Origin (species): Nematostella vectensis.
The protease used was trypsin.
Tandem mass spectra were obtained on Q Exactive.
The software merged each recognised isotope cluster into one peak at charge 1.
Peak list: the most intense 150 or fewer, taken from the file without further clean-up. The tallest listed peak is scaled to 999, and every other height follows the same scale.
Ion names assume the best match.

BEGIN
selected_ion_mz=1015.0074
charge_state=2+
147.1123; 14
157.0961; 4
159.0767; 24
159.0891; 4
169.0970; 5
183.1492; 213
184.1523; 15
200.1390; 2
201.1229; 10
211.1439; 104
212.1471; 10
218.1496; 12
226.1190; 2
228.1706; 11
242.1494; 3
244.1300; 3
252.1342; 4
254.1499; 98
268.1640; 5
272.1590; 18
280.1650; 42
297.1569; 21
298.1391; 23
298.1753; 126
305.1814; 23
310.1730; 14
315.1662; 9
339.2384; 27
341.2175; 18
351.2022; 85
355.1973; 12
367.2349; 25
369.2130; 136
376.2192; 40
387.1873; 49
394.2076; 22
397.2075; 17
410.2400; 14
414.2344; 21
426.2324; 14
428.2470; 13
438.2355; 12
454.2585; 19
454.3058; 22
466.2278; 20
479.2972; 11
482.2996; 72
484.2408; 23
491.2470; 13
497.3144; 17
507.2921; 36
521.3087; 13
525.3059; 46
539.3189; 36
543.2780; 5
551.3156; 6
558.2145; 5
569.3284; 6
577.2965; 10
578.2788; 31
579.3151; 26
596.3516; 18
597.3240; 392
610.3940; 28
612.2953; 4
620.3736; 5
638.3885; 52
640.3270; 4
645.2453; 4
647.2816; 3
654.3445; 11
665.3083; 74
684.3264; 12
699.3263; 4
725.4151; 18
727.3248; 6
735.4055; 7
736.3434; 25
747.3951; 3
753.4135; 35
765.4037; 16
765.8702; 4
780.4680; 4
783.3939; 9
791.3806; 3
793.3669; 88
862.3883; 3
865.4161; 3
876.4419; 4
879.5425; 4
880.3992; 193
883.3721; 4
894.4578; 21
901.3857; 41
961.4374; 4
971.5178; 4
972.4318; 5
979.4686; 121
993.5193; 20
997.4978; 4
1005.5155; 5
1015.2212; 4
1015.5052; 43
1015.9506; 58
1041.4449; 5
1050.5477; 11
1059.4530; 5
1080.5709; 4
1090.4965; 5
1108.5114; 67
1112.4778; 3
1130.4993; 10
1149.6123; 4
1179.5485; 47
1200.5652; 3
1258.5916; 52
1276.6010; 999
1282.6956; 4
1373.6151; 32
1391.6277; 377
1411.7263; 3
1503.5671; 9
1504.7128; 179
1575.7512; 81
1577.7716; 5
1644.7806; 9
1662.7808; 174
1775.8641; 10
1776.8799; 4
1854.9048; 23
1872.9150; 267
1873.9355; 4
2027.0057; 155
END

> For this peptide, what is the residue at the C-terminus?
Lysine (K)

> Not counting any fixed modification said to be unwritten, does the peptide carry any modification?
No, none.

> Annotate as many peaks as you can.
y1 = 147.1123, y2 = 218.1496, y3 = 305.1814, y4 = 376.2192, y5 = 491.2470, y6 = 578.2788, y7 = 665.3083, y8 = 736.3434, y9 = 793.3669, y10 = 880.3992, y11 = 979.4686, y12 = 1108.5114, y13 = 1179.5485, y14 = 1276.6010, y15 = 1391.6277, y16 = 1504.7128, y17 = 1575.7512, y18 = 1662.7808, y19 = 1775.8641, y20 = 1872.9150, b2 = 157.0961, b3 = 254.1499, b4 = 367.2349, b6 = 525.3059, b7 = 638.3885, b8 = 753.4135, b11 = 1050.5477, b12 = 1149.6123, y2-H2O = 200.1390, y2-NH3 = 201.1229, y10-H2O = 862.3883, y12-H2O = 1090.4965, y14-H2O = 1258.5916, y15-H2O = 1373.6151, y18-H2O = 1644.7806, y20-H2O = 1854.9048, b6-H2O = 507.2921, b7-H2O = 620.3736, b8-H2O = 735.4055, a4 = 339.2384, a7 = 610.3940, a8 = 725.4151, int. SA = 159.0767, int. PA = 169.0970, int. PI-CO = 183.1492, int. PI = 211.1439, int. VSG-H2O = 226.1190, int. VSG = 244.1300, int. ISA = 272.1590, int. PIS-H2O = 280.1650, int. PAE = 298.1391, int. PIS = 298.1753, int. VSGA = 315.1662, int. PISA = 369.2130, int. SALD = 387.1873, int. ALDP = 397.2075, int. PISAL = 482.2996, int. PAEVS = 484.2408, int. PISALD = 597.3240, int. PI-CO isotope = 184.1523, int. PI isotope = 212.1471, y19 isotope = 1776.8799

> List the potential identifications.
GVPISALDPAEVSGASSDASAK, 99%

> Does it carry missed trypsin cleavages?
Zero missed sites.

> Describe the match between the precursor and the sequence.
The deviation from the calculated m/z of 1015.0078 is -0.4 ppm.